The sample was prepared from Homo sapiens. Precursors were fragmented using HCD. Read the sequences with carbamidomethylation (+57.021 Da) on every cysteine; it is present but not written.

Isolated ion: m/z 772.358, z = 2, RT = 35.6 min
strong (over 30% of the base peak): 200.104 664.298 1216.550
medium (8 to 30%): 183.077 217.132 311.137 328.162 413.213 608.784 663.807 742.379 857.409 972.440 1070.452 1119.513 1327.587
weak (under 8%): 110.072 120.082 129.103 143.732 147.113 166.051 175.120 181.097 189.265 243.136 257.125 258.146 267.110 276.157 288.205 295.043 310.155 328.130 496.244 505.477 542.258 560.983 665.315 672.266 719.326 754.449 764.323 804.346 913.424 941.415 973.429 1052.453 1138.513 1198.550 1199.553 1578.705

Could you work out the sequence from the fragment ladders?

A neutral mass of 1542.701 Da follows from the precursor at m/z 772.358 with charge 2+.

y series, read from the C-terminus, starting from water plus a proton (19.018):
y1 147.113: +128.095 = K
y2 276.157: +129.044 = E
y3 413.213: +137.056 = H
y4 542.258: +129.045 = E
y6 742.379: +200.121 = a gap (could be L/I + S, or T + V, in either order)
y7 857.409: +115.030 = D
y8 972.440: +115.031 = D
y9 1119.513: +147.073 = F
y10 1216.550: +97.037 = P
MH+ - last y ion: 327.16 = an unassigned stretch

Series: b; read from: N-terminus; start: a proton (1.007):
b2 200.104: +199.097 = a gap (could be A + Q, in either order)
b3 328.162: +128.058 = Q

That gives [199.097]QPFDD[200.121]EHEK; these steps do not settle the rest.

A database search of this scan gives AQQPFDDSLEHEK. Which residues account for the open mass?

- AQ: calculated 199.096, observed 199.097
- SL: calculated 200.116, observed 200.121
Calculated mass 1542.695 Da; observed 1542.701 Da.

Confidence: 0.99
Assigned peaks: y1 at 147.113, y2 at 276.157, y3 at 413.213, y4 at 542.258, y6 at 742.379, y7 at 857.409, y8 at 972.440, y9 at 1119.513, y10 at 1216.550, y10^2 at 608.784, b2 at 200.104, b3 at 328.162, y1-H2O at 129.103, y2-H2O at 258.146, y10-H2O at 1198.550, y11-NH3 at 1327.587, y11-H2O^2 at 663.807, y11-NH3^2 at 664.298, b2-NH3 at 183.077, b3-H2O at 310.155, b3-NH3 at 311.137, int(LE) at 243.136, int(QQ) at 257.125, int(EH) at 267.110, immonium H at 110.072, immonium F at 120.082, y10-H2O isotope at 1199.553